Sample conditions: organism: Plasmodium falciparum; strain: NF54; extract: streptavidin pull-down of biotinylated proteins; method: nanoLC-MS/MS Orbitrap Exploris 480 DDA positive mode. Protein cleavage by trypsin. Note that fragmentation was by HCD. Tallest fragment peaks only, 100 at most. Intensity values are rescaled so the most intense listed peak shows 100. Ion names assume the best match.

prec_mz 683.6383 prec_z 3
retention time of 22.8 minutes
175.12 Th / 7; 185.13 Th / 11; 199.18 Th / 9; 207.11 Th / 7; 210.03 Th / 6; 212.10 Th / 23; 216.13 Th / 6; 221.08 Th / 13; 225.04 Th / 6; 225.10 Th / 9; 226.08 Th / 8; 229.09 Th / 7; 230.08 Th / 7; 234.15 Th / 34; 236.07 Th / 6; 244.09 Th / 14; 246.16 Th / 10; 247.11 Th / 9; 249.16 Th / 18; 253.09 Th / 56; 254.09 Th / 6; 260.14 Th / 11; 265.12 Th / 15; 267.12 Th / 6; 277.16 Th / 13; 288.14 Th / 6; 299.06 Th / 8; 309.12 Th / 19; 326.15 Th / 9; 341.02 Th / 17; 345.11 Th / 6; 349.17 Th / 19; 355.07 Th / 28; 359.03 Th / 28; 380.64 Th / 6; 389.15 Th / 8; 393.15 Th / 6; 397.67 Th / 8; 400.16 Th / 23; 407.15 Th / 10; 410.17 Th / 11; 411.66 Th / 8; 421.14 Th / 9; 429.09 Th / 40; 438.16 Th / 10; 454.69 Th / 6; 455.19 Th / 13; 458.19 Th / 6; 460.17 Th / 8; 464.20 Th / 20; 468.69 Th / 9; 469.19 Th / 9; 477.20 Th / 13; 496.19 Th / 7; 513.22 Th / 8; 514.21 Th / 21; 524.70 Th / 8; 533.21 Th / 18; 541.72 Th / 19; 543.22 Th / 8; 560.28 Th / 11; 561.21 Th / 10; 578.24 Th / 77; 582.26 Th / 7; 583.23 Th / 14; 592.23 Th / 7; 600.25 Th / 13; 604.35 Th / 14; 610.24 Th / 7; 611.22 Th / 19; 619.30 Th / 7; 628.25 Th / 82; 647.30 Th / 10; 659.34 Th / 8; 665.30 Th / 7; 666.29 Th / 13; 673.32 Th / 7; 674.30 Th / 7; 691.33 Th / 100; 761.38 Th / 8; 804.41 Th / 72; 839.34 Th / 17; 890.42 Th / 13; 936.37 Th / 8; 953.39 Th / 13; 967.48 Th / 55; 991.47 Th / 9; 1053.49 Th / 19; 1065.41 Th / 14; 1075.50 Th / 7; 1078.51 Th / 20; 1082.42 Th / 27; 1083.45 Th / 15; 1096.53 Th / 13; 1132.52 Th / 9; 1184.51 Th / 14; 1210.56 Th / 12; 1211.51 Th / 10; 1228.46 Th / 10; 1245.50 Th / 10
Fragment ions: [(234.15, "y2"), (349.17, "y3"), (464.20, "y4"), (578.24, "y5"), (691.33, "y6"), (804.41, "y7"), (967.48, "y8"), (1096.53, "y9"), (1210.56, "y10"), (253.09, "b2"), (400.16, "b3"), (514.21, "b4"), (628.25, "b5"), (839.34, "b7"), (953.39, "b8"), (477.20, "b8(2+)"), (1082.42, "b9"), (541.72, "b9(2+)"), (1245.50, "b10"), (216.13, "y2-H2O"), (673.32, "y6-H2O"), (674.30, "y6-NH3"), (1078.51, "y9-H2O"), (496.19, "b4-H2O"), (610.24, "b5-H2O"), (611.22, "b5-NH3"), (411.66, "b7-NH3(2+)"), (936.37, "b8-NH3"), (468.69, "b8-NH3(2+)"), (1065.41, "b9-NH3"), (533.21, "b9-NH3(2+)"), (1228.46, "b10-NH3"), (225.10, "a2"), (600.25, "a5"), (212.10, "internal-NP"), (226.08, "internal-NE-H2O"), (229.09, "internal-NN"), (230.08, "internal-ND"), (244.09, "internal-NE"), (249.16, "internal-YL-CO"), (277.16, "internal-YL"), (326.15, "internal-NNP"), (345.11, "internal-NDD"), (407.15, "internal-NEY"), (455.19, "internal-PNNE"), (458.19, "internal-INDD"), (513.22, "internal-HFNN"), (469.19, "b8-NH3(2+) M+1")]
Plausible peptides:
1) DHFNNPNNEYLINDDSK, very strong, 99%
Modified residues: none; Share of listed intensity explained: 64%; Bond coverage: 13 of 16; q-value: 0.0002; Neutral mass: 2047.893 Da